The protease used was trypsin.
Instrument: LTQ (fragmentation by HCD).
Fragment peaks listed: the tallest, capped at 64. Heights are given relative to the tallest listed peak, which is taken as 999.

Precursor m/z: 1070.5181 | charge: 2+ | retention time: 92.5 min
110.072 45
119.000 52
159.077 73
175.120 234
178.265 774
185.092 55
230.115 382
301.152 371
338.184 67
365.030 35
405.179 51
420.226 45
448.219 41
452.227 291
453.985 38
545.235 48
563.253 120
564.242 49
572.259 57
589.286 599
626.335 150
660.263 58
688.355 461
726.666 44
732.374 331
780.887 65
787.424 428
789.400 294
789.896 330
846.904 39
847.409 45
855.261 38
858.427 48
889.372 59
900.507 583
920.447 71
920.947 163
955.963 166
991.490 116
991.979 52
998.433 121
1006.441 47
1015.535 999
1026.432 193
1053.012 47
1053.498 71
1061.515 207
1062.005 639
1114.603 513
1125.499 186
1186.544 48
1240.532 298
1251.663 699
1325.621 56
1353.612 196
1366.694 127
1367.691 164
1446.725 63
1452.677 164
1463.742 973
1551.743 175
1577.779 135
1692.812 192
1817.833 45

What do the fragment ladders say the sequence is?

Taking the precursor at m/z 1070.5181 with its charge of 2+, we get a neutral mass of 2139.022 Da.

y fragments, read from the C-terminus, starting with one water and one proton (19.018):
y1 175.120: +156.102 = R
y2 338.184: +163.064 = Y
y3 452.227: +114.043 = N
y4 589.286: +137.059 = H
y5 688.355: +99.069 = V
y6 787.424: +99.069 = V
y7 900.507: +113.083 = L/I
y8 1015.535: +115.028 = D
y9 1114.603: +99.068 = V
y10 1251.663: +137.060 = H
y11 1366.694: +115.031 = D
y12 1463.742: +97.048 = P
y13 1577.779: +114.037 = N
y14 1692.812: +115.033 = D
Last y -> MH+ (whole peptide): 447.22 = an open gap

From the N-terminus, the b series, with one proton (1.007) as its origin:
b2 159.077: +158.070 = a gap that may be A + S, or G + T (this step gives no order)
b3 230.115: +71.038 = A
b4 301.152: +71.037 = A
b5 448.219: +147.067 = F
b6 563.253: +115.034 = D
b 889.372: +326.119 = a gap consistent with Y + Y
b 1026.432: +137.060 = H
b 1125.499: +99.067 = V
b 1240.532: +115.033 = D
b 1353.612: +113.080 = L/I
b 1452.677: +99.065 = V
b 1551.743: +99.066 = V

These steps get as far as [158.070]AAFDNPDHVDLVVHNYR, leaving the gaps open. L = Leu or Ile.

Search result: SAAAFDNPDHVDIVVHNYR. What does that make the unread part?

158.070 = SA (calculated 158.069)
Total: 2139.013 Da calculated, 2139.022 Da from the precursor.

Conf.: secure, 99%
Identified fragments:
ion	m/z
imm H	110.072
b2	159.077
y1	175.120
b3	230.115
b4	301.152
y2	338.184
AAFD internal	405.179
a5	420.226
b5	448.219
y3	452.227
b6-18	545.235
b6	563.253
PDHVD internal	564.242
y4-17	572.259
y4	589.286
y10^2+	626.335
b7-17	660.263
y5	688.355
y12^2+	732.374
y13-17^2+	780.887
y6	787.424
y13^2+	789.400
y13^2+ isotope	789.896
y14^2+	846.904
y14^2+ isotope	847.409
b9	889.372
y7	900.507
y15^2+	920.447
y16^2+	955.963
y17^2+	991.490
a10	998.433
y8	1015.535
b10	1026.432
p-18^2+	1061.515
p-17^2+	1062.005
y9	1114.603
b11	1125.499
b12	1240.532
y10	1251.663
a13	1325.621
b13	1353.612
y11	1366.694
y11 isotope	1367.691
y12-17	1446.725
b14	1452.677
y12	1463.742
b15	1551.743
y13	1577.779
y14	1692.812